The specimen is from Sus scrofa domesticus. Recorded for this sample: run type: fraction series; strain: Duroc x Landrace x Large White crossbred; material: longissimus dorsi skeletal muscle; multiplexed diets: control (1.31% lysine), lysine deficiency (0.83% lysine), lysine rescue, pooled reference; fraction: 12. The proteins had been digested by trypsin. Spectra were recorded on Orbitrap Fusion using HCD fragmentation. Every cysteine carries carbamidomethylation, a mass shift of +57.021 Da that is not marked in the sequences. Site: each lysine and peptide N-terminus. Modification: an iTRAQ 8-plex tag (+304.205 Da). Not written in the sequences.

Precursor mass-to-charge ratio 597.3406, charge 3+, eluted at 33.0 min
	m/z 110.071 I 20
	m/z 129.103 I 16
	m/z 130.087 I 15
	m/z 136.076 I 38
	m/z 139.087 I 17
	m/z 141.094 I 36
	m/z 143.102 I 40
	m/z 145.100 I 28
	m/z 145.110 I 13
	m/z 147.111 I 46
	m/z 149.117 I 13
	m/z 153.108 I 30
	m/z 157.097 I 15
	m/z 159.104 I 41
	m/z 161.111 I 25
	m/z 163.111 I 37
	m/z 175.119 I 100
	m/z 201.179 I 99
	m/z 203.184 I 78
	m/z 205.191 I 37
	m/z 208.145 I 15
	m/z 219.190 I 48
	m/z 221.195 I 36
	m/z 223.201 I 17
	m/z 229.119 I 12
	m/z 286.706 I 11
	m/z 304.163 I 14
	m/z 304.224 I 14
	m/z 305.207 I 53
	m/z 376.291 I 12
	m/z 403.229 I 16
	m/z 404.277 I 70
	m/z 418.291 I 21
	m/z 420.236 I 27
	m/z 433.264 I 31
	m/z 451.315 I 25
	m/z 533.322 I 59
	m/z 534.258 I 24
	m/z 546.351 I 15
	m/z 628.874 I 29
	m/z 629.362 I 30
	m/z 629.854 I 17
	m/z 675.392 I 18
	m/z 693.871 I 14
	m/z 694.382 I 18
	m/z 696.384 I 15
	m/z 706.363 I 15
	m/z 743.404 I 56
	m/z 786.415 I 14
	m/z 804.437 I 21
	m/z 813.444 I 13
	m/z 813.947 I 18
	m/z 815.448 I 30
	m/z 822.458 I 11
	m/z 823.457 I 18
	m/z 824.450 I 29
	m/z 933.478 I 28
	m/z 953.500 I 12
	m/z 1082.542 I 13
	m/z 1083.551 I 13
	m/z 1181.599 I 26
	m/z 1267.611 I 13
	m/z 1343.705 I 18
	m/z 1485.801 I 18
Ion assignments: {"175.119": "y1", "304.163": "y2", "403.229": "y3", "629.362": "y7(2+)", "693.871": "y8(2+)", "404.277": "b1", "533.322": "b2", "696.384": "b3", "824.450": "b4", "628.874": "b5(2+)", "376.291": "a1", "136.076": "Y immonium"}
Call: VEYQKMVER, 0.99
Chemical formula: C65[13C]14H132N20[15N]2O22S | Monoisotopic mass: 1789.0018 Da | Measured neutral mass: 1789.000 Da